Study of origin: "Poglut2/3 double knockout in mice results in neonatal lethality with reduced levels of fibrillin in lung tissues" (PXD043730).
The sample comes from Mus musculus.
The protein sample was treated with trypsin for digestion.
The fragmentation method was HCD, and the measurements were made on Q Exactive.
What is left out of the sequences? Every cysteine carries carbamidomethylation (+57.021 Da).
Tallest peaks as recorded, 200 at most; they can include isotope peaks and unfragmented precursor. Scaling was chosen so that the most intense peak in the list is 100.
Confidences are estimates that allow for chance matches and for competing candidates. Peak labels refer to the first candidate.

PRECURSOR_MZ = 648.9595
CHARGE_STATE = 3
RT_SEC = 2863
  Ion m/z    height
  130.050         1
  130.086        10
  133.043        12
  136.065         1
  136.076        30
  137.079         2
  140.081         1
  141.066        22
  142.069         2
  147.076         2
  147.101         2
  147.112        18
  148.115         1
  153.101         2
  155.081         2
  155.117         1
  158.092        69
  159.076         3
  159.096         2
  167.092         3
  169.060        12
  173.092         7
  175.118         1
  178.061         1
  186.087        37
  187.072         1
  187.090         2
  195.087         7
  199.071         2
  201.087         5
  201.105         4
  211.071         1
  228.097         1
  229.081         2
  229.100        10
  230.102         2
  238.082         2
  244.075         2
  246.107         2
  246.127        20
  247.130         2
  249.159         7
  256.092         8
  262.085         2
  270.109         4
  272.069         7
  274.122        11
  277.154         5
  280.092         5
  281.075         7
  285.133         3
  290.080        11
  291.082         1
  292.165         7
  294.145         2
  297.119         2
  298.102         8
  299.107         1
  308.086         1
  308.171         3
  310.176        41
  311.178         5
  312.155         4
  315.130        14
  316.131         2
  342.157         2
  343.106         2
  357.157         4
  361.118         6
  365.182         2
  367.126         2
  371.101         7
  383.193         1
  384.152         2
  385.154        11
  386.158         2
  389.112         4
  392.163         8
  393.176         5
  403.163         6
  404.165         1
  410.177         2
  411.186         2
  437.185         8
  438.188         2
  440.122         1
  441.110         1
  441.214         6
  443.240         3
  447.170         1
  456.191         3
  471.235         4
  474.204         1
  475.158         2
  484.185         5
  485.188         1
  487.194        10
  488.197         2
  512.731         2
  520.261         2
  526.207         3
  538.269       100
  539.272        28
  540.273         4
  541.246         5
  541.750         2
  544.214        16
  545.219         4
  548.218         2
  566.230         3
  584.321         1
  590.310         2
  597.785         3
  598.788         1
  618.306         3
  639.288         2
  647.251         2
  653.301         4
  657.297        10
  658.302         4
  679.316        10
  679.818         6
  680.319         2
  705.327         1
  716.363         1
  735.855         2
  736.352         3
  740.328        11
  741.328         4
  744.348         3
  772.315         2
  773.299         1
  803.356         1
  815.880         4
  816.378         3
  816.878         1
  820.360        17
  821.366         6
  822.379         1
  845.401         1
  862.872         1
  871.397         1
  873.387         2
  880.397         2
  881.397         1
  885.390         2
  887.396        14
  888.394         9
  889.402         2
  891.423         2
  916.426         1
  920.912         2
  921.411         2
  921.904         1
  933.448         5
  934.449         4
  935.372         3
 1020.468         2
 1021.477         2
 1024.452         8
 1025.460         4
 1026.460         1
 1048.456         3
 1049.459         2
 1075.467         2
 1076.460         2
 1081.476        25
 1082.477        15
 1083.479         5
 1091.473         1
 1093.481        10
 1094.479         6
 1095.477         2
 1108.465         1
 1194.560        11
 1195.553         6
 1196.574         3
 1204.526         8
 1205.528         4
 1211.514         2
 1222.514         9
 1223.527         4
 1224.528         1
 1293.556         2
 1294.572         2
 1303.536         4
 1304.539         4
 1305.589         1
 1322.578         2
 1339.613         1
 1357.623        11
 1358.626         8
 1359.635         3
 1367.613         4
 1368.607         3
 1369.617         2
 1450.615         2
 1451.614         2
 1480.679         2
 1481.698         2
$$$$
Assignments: 130.086 = y(1)-NH3, 133.043 = C(cam) immonium, 136.076 = Y immonium, 137.079 = Y immonium isotope, 147.076 = y(2)-NH3++, 147.112 = y(1), 148.115 = y(1) isotope, 158.092 = a(2), 159.096 = a(2) isotope, 167.092 = int GH-CO, 169.060 = b(2)-NH3, 173.092 = int AE-CO, 186.087 = b(2), 187.090 = b(2) isotope, 195.087 = int GH, 201.087 = int AE, 201.105 = int PM-CO, 229.100 = int PM, 230.102 = int PM isotope, 246.127 = int CI-CO, 247.130 = int CI-CO isotope, 249.159 = int IY-CO, 262.085 = int EC-CO, 272.069 = int EC-H2O, 274.122 = int CI, 277.154 = int IY, 285.133 = int HF, 290.080 = int EC, 291.082 = int EC isotope, 292.165 = y(2)-H2O, 297.119 = b(3)-H2O, 298.102 = b(3)-NH3, 299.107 = b(3)-NH3 isotope, 308.171 = int LGH, 310.176 = y(2), 311.178 = y(2) isotope, 315.130 = b(3), 316.131 = b(3) isotope, 342.157 = int GHF, 343.106 = int AEC-H2O, 361.118 = int AEC, 385.154 = int ECI-H2O, 386.158 = int ECI-H2O isotope, 392.163 = int PMY, 403.163 = int ECI, 404.165 = int ECI isotope, 437.185 = int CIY, 438.188 = int CIY isotope, 441.214 = y(3), 471.235 = int YLGH, 474.204 = int AECI, 475.158 = b(4), 487.194 = int HFSD, 488.197 = int HFSD isotope, 512.731 = y(8)++, 520.261 = y(4)-H2O, 538.269 = y(4), 539.272 = y(4) isotope, 540.273 = y(4) 2nd isotope, 541.246 = y(9)++, 541.750 = y(9)++ isotope, 566.230 = int ECIY, 597.785 = y(10)++, 653.301 = y(5), 679.316 = y(11)++, 679.818 = y(11)++ isotope, 680.319 = y(11)++ 2nd isotope, 735.855 = y(12)++, 736.352 = y(12)++ isotope, 740.328 = y(6), 741.328 = y(6) isotope, 815.880 = y(13)++, 816.378 = y(13)++ isotope, 816.878 = y(13)++ 2nd isotope, 880.397 = y(14)++, 887.396 = y(7), 888.394 = y(7) isotope, 889.402 = y(7) 2nd isotope, 1024.452 = y(8), 1025.460 = y(8) isotope, 1026.460 = y(8) 2nd isotope, 1081.476 = y(9), 1082.477 = y(9) isotope, 1083.479 = y(9) 2nd isotope, 1194.560 = y(10), 1195.553 = y(10) isotope, 1339.613 = y(11)-H2O, 1357.623 = y(11), 1358.626 = y(11) isotope, 1359.635 = y(11) 2nd isotope
Match: NAECIYLGHFSDPMYK [near certain, 99%]
Share of listed intensity explained: 70% | Bonds covered: 14 of 15 | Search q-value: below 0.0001